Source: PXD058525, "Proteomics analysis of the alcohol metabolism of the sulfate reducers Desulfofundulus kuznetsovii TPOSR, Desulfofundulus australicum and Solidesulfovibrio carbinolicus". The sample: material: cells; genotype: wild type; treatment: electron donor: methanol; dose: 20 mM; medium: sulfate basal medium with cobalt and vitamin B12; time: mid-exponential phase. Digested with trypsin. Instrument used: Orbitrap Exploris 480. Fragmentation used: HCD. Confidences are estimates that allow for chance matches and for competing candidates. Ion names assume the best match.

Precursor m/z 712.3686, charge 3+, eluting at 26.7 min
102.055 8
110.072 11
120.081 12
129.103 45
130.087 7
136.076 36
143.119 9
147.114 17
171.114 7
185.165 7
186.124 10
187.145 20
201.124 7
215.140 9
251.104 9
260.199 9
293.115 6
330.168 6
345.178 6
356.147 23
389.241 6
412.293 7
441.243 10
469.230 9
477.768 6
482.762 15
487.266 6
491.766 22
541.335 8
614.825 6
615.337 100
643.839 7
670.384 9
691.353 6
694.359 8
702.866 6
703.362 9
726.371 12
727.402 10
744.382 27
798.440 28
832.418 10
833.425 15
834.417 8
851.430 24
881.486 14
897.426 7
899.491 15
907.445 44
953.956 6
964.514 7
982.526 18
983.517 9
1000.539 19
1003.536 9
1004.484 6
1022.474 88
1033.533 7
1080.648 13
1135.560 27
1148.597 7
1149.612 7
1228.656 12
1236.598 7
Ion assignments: imm E 102.055; y1-H2O 129.103; y1-NH3 130.087; imm Y 136.076; a2 143.119; y1 147.114; b2 171.114; internal GK 186.124; internal TL-CO 187.145; internal TL 215.140; y2 260.199; internal YE 293.115; internal TLD 330.168; internal EPE 356.147; y3 389.241; b4 412.293; b9-H2O^2 441.243; internal PEEI 469.230; b10-H2O^2 491.766; b5 541.335; b12^2 614.825; y5 615.337; b6 670.384; y6-H2O 726.371; b7 727.402; y6 744.382; b8 798.440; b9-H2O 881.486; b9 899.491; y7 907.445; b10-H2O 982.526; b10-NH3 983.517; b10 1000.539; y8 1022.474; y9 1135.560; b12 1228.656; y10 1236.598
Match: LGKIEEGATTLDYEPEEIK (prob. 0.99)
Mods: none; Precursor mass error: +7.4 ppm; Share of listed intensity explained: 75%; Backbone bonds with an ion: 15 of 18; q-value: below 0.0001; Source protein: Elongation factor G (C3Y92_19550, A0A4P6HPS9); Precursor neutral mass: 2134.084 Da; Order taken from the database: L1-G2, K3-I4, P15-E16